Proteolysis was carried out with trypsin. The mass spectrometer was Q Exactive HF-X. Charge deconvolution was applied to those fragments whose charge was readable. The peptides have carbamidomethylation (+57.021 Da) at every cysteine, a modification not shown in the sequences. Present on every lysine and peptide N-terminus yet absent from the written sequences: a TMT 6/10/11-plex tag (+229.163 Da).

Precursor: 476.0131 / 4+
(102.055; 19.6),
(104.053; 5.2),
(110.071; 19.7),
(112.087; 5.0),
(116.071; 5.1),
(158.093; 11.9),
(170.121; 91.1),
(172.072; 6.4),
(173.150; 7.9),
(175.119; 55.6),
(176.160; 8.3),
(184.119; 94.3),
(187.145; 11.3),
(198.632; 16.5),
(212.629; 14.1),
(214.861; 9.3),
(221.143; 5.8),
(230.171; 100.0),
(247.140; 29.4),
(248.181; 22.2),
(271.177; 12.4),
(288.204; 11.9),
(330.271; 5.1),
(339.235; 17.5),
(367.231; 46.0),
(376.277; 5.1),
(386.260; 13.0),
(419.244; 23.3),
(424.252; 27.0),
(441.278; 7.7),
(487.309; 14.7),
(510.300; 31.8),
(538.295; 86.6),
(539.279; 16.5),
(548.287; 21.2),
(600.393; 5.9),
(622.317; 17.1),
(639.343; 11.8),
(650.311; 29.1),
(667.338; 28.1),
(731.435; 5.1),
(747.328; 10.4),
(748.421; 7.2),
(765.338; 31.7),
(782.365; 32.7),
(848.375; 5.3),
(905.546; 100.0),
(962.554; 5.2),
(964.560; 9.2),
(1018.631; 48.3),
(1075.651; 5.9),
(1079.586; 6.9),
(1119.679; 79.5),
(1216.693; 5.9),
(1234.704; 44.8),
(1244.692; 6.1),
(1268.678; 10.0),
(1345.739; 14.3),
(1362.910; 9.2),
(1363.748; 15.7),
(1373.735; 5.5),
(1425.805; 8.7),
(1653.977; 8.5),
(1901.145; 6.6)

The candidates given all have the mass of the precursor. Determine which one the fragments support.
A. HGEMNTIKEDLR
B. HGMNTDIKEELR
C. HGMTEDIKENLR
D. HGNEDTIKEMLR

D, sequence HGNEDTIKEMLR. b and y ions with a match: 6 for A, 6 for B, 6 for C and 16 for D.

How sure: 99%
Peak identities: y(1) (175.119); y(2) (288.204); y(3) (419.244); y(4) (548.287); y(5) (905.546); y(6) (1018.631); y(7) (1119.679); y(8) (1234.704); y(9) (1363.748); b(1) (367.231); b(1)(2+) (184.119); b(2) (424.252); b(2)(2+) (212.629); b(3) (538.295); b(4) (667.338); b(5) (782.365); y(1)-17 (158.093); y(2)-17 (271.177); y(8)-18 (1216.693); y(9)-18 (1345.739); b(4)-17 (650.311); b(5)-17 (765.338); a(1) (339.235); a(3) (510.300); a(4) (639.343); int GN (172.072); int KE (487.309); int IKE (600.393); int IKEM (731.435); immonium E (102.055); immonium M (104.053); immonium H (110.071); immonium R-17 (112.087); intact tag (230.171)